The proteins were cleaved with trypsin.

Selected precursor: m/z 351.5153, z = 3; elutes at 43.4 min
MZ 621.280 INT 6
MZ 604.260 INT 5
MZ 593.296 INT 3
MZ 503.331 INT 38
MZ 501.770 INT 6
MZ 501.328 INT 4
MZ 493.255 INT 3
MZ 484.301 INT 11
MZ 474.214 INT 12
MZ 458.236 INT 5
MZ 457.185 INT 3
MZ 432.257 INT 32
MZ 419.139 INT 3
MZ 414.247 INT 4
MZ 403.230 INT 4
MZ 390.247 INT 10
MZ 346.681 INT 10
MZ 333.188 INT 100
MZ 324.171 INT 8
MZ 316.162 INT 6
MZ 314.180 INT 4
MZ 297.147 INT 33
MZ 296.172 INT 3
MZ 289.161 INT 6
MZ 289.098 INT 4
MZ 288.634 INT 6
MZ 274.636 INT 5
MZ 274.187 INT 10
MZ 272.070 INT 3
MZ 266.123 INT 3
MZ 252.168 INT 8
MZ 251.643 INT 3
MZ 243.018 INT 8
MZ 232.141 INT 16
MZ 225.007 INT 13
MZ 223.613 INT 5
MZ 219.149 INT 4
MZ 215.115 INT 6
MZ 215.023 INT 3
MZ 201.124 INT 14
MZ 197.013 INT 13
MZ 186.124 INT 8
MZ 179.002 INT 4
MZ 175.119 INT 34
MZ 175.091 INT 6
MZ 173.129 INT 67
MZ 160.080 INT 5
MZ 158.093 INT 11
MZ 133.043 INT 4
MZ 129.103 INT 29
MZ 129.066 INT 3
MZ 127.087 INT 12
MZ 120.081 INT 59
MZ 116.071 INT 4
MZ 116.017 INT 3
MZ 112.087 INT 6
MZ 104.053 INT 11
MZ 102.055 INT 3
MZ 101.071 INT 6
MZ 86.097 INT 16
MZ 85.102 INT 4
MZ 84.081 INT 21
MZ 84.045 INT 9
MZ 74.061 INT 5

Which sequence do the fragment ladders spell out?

Given a precursor m/z of 351.5153 and a charge of 3+, the neutral mass equals 1051.524 Da.

y ladder, starting at 19.018 for water plus a proton, read from the C-terminus:
y1 175.119: +156.101 = R
y2 232.141: +57.022 = G
y3 333.188: +101.047 = T
y4 432.257: +99.069 = V
Difference between MH+ and the last y ion: 620.27 = a stretch of undetermined residues

b-ion series, N-terminus onward, starting at 1.007 (a proton):
b2 186.124: +185.117 = a gap that fits G + K (order open)
b3 314.180: +128.056 = Q
b4 474.214: +160.034 = C(+57.02)
b5 621.280: +147.066 = F

Combined: (185.117 Da)QC[Carbamidomethyl]FVTGR. These steps give only the mass of each gap.

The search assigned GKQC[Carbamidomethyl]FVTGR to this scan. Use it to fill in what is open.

185.117 Da is GK, whose residues add up to 185.116.
Total: 1051.523 Da calculated, 1051.524 Da from the precursor.

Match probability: 0.99
Fragment ions: 74.061 is imm. T | 84.045 is imm. Q-17 | 84.081 is imm. K-17 | 101.071 is imm. Q | 112.087 is imm. R-17 | 120.081 is imm. F | 133.043 is imm. C(cam) | 158.093 is y1-17 | 175.119 is y1 | 186.124 is b2 | 215.115 is y2-17 | 232.141 is y2 | 296.172 is b3-18 | 314.180 is b3 | 316.162 is y3-17 | 333.188 is y3 | 414.247 is y4-18 | 432.257 is y4 | 457.185 is b4-17 | 474.214 is b4 | 604.260 is b5-17 | 621.280 is b5